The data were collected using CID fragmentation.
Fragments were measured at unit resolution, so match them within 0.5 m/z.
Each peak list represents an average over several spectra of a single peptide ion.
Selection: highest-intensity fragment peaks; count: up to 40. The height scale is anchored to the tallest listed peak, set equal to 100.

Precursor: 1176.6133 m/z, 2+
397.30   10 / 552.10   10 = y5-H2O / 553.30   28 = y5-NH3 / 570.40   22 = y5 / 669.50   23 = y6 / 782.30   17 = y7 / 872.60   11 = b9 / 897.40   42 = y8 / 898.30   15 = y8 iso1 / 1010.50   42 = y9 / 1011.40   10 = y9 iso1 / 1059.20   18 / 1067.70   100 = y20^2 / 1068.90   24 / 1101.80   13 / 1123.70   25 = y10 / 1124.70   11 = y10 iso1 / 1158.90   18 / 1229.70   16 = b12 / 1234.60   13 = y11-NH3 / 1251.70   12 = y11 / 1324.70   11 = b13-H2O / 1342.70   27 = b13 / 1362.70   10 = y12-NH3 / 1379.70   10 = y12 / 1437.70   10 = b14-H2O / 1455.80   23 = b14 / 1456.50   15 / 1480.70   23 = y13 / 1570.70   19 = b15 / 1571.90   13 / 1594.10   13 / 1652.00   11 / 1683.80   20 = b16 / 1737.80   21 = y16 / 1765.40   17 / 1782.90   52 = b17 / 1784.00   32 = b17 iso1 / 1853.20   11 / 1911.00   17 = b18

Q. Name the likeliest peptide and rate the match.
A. AFPLADSGLTQQILDLVQQASH
How sure: very high, 99%

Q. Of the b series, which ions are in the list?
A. b9, b12, b13, b14, b15, b16, b17 and b18.